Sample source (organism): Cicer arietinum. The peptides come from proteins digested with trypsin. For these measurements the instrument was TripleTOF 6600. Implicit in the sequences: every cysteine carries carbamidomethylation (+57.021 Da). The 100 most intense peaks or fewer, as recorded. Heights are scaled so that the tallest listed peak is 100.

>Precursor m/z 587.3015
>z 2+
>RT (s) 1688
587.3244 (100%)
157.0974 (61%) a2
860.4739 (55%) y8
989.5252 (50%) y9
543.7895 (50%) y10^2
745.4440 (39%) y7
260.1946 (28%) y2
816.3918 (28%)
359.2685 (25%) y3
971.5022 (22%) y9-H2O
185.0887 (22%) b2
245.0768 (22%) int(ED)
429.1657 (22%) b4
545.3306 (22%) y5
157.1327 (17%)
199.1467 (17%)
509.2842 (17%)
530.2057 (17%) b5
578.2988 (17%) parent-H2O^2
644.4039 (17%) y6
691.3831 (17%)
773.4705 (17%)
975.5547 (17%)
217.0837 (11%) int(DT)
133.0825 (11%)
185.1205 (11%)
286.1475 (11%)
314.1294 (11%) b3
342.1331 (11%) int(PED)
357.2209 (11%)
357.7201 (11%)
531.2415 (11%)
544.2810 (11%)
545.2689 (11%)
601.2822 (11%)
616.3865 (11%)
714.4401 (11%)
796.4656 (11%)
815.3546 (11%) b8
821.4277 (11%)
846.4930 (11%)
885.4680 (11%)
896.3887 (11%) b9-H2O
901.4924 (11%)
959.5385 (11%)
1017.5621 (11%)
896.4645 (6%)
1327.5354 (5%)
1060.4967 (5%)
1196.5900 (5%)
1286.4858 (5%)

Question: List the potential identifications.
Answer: SPEDTVADVLK 99%

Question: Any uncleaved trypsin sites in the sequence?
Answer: No missed cleavages.